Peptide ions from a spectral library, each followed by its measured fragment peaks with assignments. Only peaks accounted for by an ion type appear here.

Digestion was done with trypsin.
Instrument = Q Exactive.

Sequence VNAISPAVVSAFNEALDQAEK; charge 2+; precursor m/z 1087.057
158.0925 <4%> = int(NA-CO)
169.0972 <20%> = int(PA)
185.1283 <6%> = int(AI)
186.0870 <12%> = int(NA)
201.1233 <8%> = int(IS)
214.1184 <68%> = b2
256.1288 <14%> = int(SPA)
268.1654 <24%> = int(PAV)
272.1608 <8%> = int(AIS)
285.1555 <100%> = b3
299.1717 <11%> = int(NAI)
347.1912 <3%> = y3
355.1991 <13%> = int(SPAV)
367.2336 <10%> = int(PAVV)
370.2469 <12%> = a4
386.2028 <7%> = int(NAIS)
398.2398 <7%> = b4
454.2671 <10%> = int(PAVVS)
458.2259 <4%> = y4-NH3
475.2511 <17%> = y4
485.2736 <12%> = b5
590.2773 <22%> = y5
703.3621 <16%> = y6
752.4242 <6%> = b8
774.4001 <16%> = y7
1235.5854 <9%> = y11
1322.6219 <43%> = y12
1421.6968 <39%> = y13
1591.7985 <6%> = y15
1688.8491 <55%> = y16
1775.8815 <28%> = y17
1776.8800 <37%> = y17 iso1
Est. probability: 99%

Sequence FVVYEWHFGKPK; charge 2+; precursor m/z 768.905
110.0715 <20%> = imm(H)
120.0810 <90%> = imm(F)
129.1022 <37%> = y1-H2O
130.0862 <4%> = y1-NH3
136.0755 <22%> = imm(Y)
147.1128 <16%> = y1
159.0914 <13%> = imm(W)
186.1238 <4%> = int(GK)
219.1490 <100%> = a2
226.1544 <18%> = y2-H2O
235.1444 <17%> = int(VY-CO)
244.1653 <62%> = y2
247.1440 <94%> = b2
263.1393 <12%> = int(VY)
285.1342 <17%> = int(HF)
293.1136 <9%> = int(YE)
324.1447 <15%> = int(WH)
346.2123 <22%> = b3
372.2616 <3%> = y3
392.1798 <4%> = int(VYE)
429.2815 <13%> = y4
453.1865 <13%> = int(EWH)
470.2509 <16%> = int(HFGK)
576.3523 <14%> = y5
596.2954 <10%> = y9²⁺
596.7928 <12%> = y9²⁺ iso1
616.2506 <7%> = int(YEWH)
645.8317 <12%> = y10²⁺
713.4119 <17%> = y6
899.4810 <18%> = y7
1028.5225 <12%> = y8
1191.5950 <18%> = y9
1290.6646 <13%> = y10
Est. probability: 99%